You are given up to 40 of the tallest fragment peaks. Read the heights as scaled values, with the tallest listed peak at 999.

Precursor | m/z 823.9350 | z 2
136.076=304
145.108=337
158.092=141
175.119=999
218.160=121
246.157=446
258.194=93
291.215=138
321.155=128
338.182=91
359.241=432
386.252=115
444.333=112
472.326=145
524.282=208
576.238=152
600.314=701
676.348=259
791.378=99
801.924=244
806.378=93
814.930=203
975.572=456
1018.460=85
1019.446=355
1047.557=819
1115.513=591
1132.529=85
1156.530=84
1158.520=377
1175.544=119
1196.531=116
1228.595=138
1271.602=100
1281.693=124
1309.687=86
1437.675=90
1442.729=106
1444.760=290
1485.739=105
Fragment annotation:
* 175.119 = y_1 +R
* 338.182 = y_2 +Y
* 600.314 = y_4 +VY
* 1175.544 = y_10
* 246.157 = b_1 +(itraq4)-T
* 359.241 = b_2 +I
* 472.326 = b_3 +L
* 1047.557 = b_9
* 1309.687 = b_11 +VY
* 158.092 = y_1-NH3
* 321.155 = y_2-NH3
* 1158.520 = y_10-NH3
* 1271.602 = y_11-NH3
* 218.160 = a_1
* 444.333 = a_3
* 1281.693 = a_11
* 814.930 = prec-H2O^2
* 576.238 = internal PAAAQD(na)
* 136.076 = immonium Y
* 145.108 = cleaved tag
Likeliest peptide: (itraq4)-TILPAAAQDVYYR with a sodium ion in place of a proton (+21.982 Da) (unlocalised) (confidence 90%)
Source protein: Dolichyl-diphosphooligosaccharide--protein glycosyltransferase subunit 1 (Rpn1, Q91YQ5)
Residues: 283-295
Taxon: Mus musculus
Observed mass: 1645.855 Da

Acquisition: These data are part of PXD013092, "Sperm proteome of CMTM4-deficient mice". The material is from Mus musculus. Conditions of this sample: material: sperm; itraq mix: Cmtm4 knockout and wild type. Protein cleavage by trypsin. These spectra were measured on Q Exactive.